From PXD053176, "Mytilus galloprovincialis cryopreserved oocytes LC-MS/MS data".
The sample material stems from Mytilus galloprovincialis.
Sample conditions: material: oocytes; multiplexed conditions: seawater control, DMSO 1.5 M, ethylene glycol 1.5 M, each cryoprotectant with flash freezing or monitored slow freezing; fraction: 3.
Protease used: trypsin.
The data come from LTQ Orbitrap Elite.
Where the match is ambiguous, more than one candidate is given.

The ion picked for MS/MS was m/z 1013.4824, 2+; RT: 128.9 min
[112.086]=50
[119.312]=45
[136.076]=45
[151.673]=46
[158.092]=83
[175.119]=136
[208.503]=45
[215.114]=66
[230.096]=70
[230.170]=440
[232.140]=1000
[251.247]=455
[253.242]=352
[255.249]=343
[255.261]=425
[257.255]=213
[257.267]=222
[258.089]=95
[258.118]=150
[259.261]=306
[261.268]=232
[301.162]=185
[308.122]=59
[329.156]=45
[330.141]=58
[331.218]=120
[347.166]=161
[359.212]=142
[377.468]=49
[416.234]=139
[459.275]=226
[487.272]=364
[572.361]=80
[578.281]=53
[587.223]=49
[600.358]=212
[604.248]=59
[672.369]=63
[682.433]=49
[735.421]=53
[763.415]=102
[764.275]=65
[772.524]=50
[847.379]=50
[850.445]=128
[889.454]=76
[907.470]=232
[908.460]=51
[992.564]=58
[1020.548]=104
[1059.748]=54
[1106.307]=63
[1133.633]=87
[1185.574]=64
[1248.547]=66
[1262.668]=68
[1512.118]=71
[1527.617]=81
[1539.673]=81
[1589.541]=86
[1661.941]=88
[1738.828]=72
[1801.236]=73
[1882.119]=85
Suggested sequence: (tmt)-EGAIYSGILEC(cam)PC(cam)N(deam)GR - 0.99
Mods: a TMT 6/10/11-plex tag on the N-terminus, carbamidomethylation on C11, carbamidomethylation on C13 and deamidation on N14
Elemental formula: C82[13C]4H137N22[15N]O29S2
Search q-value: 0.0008
Neutral mass: 2024.950 Da
Peak assignments: y2 232.140 | tag ion 230.170 | b3 487.272 | b7 907.470 | a3 459.275 | b4 600.358 | y3 347.166 | b1 359.212 | b2 416.234 | y1 175.119 | b6 850.445 | a1 331.218 | b8 1020.548 | b5 763.415 | internal C(cam)P 258.089 | b9 1133.633 | y1-NH3 158.092 | y13 1539.673 | a4 572.361 | b7-H2O 889.454 | internal C(cam)P-CO 230.096 | b10 1262.668 | y2-NH3 215.114 | y6 764.275 | internal YSG 308.122 | y5 604.248 | a8 992.564 | y3-NH3 330.141 | a5 735.421 | imm R-NH3 112.086 | y5-NH3 587.223 | y3-H2O 329.156 | imm Y 136.076